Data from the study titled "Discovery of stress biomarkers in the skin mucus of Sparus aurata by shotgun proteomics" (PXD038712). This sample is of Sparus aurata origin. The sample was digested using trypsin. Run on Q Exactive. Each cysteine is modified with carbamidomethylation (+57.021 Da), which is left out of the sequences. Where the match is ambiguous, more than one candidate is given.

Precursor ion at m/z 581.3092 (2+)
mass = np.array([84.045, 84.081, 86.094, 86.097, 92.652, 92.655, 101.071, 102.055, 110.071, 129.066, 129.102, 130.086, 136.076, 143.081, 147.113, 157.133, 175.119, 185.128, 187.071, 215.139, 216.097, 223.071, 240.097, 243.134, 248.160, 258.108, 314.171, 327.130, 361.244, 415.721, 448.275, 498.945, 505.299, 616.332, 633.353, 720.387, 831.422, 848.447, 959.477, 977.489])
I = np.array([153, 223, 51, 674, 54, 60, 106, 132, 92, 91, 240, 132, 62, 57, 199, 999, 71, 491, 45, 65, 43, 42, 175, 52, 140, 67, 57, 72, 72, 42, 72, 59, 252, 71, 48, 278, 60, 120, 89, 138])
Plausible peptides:
#1 ALEQSQGSLTK, probability 99%
PTMs: none
Theoretical neutral mass: 1160.6037 Da
Mass error: +0.1 ppm
Matched intensity: 87%
From protein: Early endosome antigen 1 (EEA1, A0A671X967)
Position in protein: 1009-1019
Species: Sparus aurata
Residues whose order the peaks leave open: A1-L2
Matched peaks: [(147.11, "y1"), (248.16, "y2"), (361.24, "y3"), (448.28, "y4"), (505.30, "y5"), (633.35, "y6"), (720.39, "y7"), (848.45, "y8"), (977.49, "y9"), (185.13, "b2"), (314.17, "b3"), (129.10, "y1-H2O"), (130.09, "y1-NH3"), (616.33, "y6-NH3"), (831.42, "y8-NH3"), (415.72, "y8-H2O++"), (959.48, "y9-H2O"), (157.13, "a2"), (215.14, "internal LT"), (216.10, "internal QS"), (240.10, "internal EQ-H2O"), (243.13, "internal LE"), (258.11, "internal EQ"), (84.05, "Imm-E-H2O"), (84.08, "Imm-K-NH3"), (86.10, "Imm-L/I"), (101.07, "Imm-Q"), (102.06, "Imm-E")]